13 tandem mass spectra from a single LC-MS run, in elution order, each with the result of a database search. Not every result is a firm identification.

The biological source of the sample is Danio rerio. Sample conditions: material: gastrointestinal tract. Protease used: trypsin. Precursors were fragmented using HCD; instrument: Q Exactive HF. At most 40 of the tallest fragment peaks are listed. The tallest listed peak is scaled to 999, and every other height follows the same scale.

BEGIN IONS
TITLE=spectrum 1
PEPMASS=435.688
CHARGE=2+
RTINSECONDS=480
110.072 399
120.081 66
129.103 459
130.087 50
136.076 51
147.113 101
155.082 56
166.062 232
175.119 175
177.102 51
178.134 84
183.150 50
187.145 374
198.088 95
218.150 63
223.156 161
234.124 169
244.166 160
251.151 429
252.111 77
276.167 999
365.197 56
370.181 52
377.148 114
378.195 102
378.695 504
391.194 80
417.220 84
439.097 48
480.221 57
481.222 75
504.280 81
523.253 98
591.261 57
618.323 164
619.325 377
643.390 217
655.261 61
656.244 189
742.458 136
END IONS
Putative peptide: TLC(+57.02)M(+31.99)DAK
Posterior probability: 40%
Measured neutral mass: 869.361 Da
Peak assignments: 147.113 y(1), 218.150 y(2), 656.244 y(5), 129.103 y(1)-H2O, 130.087 y(1)-NH3, 187.145 a(2)

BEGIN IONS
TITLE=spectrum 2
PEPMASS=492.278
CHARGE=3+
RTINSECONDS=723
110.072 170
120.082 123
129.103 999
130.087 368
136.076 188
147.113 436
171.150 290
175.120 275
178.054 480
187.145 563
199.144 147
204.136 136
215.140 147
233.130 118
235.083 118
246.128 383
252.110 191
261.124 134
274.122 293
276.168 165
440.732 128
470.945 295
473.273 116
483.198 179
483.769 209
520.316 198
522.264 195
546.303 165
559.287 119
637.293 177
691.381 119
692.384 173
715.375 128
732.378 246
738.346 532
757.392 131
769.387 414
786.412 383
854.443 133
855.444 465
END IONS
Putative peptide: RPQQM(+15.99)IK(+57.02)PYLK
Posterior probability: 30%
Runners-up: (+57.02)-RPQQM(+15.99)IKPYLK, 5%
The peaks do not settle the modification site.
Measured neutral mass: 1473.812 Da
Peak assignments (first sequence): 147.113 y(1), 520.316 y(4), 129.103 y(1)-H2O, 130.087 y(1)-NH3, 470.945 prec-CH4SO^3+, 136.076 imm Y

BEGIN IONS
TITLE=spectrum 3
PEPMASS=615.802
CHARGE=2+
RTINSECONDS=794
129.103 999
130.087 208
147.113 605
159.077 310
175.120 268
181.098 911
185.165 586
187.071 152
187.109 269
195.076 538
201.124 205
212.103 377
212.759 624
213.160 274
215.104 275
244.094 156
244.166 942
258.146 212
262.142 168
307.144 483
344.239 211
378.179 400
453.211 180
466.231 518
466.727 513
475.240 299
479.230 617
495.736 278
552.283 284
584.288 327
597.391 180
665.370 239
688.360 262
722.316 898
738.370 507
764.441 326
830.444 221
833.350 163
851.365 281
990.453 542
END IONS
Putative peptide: VDEAQAVQD(+57.02)AK
Posterior probability: 20%
Runners-up: VDE(+57.02)AQAVQDAK, 15%
The peaks do not settle the modification site.
Measured neutral mass: 1229.589 Da
Peak assignments (first sequence): 147.113 y(1), 688.360 y(6), 215.104 b(2), 129.103 y(1)-H2O, 130.087 y(1)-NH3, 201.124 y(2)-NH3, 187.109 a(2)

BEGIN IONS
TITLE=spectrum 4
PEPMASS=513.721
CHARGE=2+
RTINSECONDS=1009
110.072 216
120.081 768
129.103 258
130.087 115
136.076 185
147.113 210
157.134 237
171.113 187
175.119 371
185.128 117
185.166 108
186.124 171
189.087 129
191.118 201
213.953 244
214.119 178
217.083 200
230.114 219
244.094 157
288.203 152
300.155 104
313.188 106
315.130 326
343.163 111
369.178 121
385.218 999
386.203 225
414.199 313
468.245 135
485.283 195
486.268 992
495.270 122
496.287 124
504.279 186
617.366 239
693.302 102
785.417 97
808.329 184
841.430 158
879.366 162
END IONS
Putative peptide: FADYMHDK
Posterior probability: 85%
Share of listed intensity explained: 25% | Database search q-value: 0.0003 | Measured neutral mass: 1025.427 Da | Cleavage: one end was not made by the enzyme
Peak assignments: 147.113 y(1), 693.302 y(5), 808.329 y(6), 879.366 y(7), 129.103 y(1)-H2O, 130.087 y(1)-NH3, 191.118 a(2), 110.072 imm H, 120.081 imm F, 136.076 imm Y

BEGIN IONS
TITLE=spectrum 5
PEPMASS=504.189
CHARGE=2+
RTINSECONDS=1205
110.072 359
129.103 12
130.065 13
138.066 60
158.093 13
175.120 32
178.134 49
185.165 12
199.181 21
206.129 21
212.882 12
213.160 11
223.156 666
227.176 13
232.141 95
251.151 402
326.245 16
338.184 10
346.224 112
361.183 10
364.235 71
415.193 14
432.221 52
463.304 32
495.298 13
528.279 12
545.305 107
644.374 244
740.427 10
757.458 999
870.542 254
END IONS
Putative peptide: none found
Measured neutral mass: 1006.363 Da

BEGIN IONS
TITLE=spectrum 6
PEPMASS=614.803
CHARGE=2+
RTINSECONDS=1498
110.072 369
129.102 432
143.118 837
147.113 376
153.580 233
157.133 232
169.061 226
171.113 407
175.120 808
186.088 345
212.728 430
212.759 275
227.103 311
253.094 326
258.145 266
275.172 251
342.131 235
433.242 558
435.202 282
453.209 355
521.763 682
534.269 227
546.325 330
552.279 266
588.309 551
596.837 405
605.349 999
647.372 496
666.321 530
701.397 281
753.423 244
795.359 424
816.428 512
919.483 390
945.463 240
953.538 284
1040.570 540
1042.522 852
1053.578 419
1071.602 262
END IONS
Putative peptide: GQPEDIGDQIR with an M+1 precursor
Posterior probability: 99%
Share of listed intensity explained: 29% | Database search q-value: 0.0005 | Measured neutral mass: 1227.591 Da (M+1 peak)
Peak assignments: 175.120 y(1), 588.309 y(5), 701.397 y(6), 816.428 y(7), 945.463 y(8), 1042.522 y(9), 521.763 y(9)^2+, 186.088 b(2), 169.061 b(2)-NH3, 342.131 int. PED

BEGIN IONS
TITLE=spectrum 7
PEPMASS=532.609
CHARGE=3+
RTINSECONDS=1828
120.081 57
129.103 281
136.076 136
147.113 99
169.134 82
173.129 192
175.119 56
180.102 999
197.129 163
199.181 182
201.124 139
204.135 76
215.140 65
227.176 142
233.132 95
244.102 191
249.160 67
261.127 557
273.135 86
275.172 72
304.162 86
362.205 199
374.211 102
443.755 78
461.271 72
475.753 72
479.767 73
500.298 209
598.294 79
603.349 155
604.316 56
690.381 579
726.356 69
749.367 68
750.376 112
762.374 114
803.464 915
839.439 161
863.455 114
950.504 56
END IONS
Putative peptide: KEIADYLSAGKDER with an M+1 precursor
Posterior probability: 65%
Measured neutral mass: 1594.805 Da (M+1 peak)
Peak assignments: 175.119 y(1), 304.162 y(2), 604.316 y(5), 762.374 y(7), 136.076 imm Y

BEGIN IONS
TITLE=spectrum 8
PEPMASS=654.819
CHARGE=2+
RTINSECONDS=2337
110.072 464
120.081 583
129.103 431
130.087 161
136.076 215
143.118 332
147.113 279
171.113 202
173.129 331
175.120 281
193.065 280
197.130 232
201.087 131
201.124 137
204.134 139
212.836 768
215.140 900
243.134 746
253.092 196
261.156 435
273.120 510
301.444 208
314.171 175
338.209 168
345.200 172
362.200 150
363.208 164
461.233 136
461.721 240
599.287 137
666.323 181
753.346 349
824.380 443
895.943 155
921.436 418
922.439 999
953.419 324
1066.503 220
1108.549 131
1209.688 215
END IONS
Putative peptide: ELLEAYEAE(+57.02)GK
Posterior probability: 70%
Measured neutral mass: 1307.623 Da
Peak assignments: 147.113 y(1), 204.134 y(2), 461.233 y(4), 753.346 y(6), 824.380 y(7), 953.419 y(8), 1066.503 y(9), 243.134 b(2), 129.103 y(1)-H2O, 130.087 y(1)-NH3, 338.209 b(3)-H2O, 215.140 a(2), 314.171 int. LEA, 136.076 imm Y

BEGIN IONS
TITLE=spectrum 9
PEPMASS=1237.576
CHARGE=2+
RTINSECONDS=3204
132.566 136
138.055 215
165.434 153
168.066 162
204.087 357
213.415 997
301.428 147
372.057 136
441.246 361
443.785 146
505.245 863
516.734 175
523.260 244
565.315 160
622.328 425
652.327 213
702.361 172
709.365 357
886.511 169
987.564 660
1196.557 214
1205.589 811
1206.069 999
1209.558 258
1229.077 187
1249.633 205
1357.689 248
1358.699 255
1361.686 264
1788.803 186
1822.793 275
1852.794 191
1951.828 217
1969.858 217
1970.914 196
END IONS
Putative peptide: INTH(+57.02)VSPVC(+57.02)LAETNDNFPGGM(+15.99)K
Posterior probability: 35%
Measured neutral mass: 2473.137 Da
Peak assignments: 505.245 y(5), 1852.794 y(17), 523.260 b(4), 622.328 b(5), 709.365 b(6), 1249.633 b(11), 441.246 y(5)-CH4SO, 1229.077 prec-NH3^2+

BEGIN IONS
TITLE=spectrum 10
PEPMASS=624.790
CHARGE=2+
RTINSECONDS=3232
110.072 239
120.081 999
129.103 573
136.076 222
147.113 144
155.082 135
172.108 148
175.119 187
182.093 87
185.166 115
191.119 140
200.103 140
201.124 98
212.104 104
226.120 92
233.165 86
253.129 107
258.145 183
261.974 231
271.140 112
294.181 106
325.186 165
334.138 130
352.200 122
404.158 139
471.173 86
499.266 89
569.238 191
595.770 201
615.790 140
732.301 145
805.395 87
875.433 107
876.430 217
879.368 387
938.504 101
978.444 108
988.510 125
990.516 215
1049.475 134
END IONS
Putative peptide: QAAVFYC(+57.02)DKF
Posterior probability: 99%
Share of listed intensity explained: 48% | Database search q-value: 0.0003 | Measured neutral mass: 1247.565 Da | Cleavage: one end was not made by the enzyme
Peak assignments: 294.181 y(2), 569.238 y(4), 732.301 y(5), 879.368 y(6), 978.444 y(7), 1049.475 y(8), 200.103 b(2), 271.140 b(3), 182.093 b(2)-H2O, 253.129 b(3)-H2O, 352.200 b(4)-H2O, 499.266 b(5)-H2O, 172.108 a(2), 615.790 prec-H2O^2+, 404.158 int. C(+57.02)DK, 471.173 int. FYC(+57.02), 120.081 imm F, 136.076 imm Y

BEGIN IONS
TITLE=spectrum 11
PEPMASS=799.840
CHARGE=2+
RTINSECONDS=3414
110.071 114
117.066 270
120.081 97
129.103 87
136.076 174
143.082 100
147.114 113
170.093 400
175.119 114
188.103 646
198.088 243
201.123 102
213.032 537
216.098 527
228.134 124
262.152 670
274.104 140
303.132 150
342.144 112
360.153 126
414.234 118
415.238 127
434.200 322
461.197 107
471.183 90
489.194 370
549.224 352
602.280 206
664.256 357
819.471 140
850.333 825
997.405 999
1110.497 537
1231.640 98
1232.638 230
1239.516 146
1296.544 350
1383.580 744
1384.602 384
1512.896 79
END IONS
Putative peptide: (+57.02)-SASGELFWDDGDSR
Posterior probability: 70%
Measured neutral mass: 1597.665 Da
Peak assignments: 175.119 y(1), 262.152 y(2), 434.200 y(4), 549.224 y(5), 664.256 y(6), 850.333 y(7), 997.405 y(8), 1110.497 y(9), 1239.516 y(10), 1296.544 y(11), 1383.580 y(12), 216.098 b(2), 303.132 b(3), 360.153 b(4), 489.194 b(5), 602.280 b(6), 198.088 b(2)-H2O, 342.144 b(4)-H2O, 471.183 b(5)-H2O, 117.066 a(1), 188.103 a(2), 461.197 a(5), 274.104 int. SGE, 120.081 imm F

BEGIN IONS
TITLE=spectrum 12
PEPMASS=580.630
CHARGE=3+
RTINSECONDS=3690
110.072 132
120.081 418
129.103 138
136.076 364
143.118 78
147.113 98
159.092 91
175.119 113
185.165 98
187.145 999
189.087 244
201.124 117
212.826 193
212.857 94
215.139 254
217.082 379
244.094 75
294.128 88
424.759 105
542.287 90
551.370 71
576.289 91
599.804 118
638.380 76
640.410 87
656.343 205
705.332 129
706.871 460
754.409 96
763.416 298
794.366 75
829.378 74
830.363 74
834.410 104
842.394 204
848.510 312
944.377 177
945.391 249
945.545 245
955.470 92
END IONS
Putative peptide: LEGLEYKLHDFGYR
Posterior probability: 35%
Measured neutral mass: 1738.868 Da
Peak assignments: 175.119 y(1), 794.366 y(6), 542.287 b(5), 705.332 b(6), 599.804 b(10)^2+, 215.139 a(2), 110.072 imm H, 120.081 imm F, 136.076 imm Y

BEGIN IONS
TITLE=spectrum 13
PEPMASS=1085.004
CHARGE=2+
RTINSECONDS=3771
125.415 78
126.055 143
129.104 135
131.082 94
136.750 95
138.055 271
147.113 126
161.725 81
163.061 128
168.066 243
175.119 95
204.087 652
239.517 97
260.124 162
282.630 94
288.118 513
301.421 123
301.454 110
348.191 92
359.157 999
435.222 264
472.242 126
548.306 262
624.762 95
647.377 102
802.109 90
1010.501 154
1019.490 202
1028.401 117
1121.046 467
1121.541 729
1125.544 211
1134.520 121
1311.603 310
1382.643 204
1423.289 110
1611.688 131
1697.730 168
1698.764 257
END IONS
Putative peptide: TE(+57.02)ALSNNAGEDFDTVLSSNK
Posterior probability: 40%
Runners-up: (+57.02)-TEALSNNAGEDFDTVLSSNK, 35%
The peaks do not settle the modification site.
Measured neutral mass: 2167.993 Da
Peak assignments (first sequence): 147.113 y(1), 348.191 y(3), 435.222 y(4), 548.306 y(5), 647.377 y(6), 1010.501 y(9), 1125.544 y(10), 1311.603 y(12), 1382.643 y(13), 1697.730 y(16), 288.118 b(2), 359.157 b(3), 472.242 b(4), 129.104 y(1)-H2O, 260.124 a(2)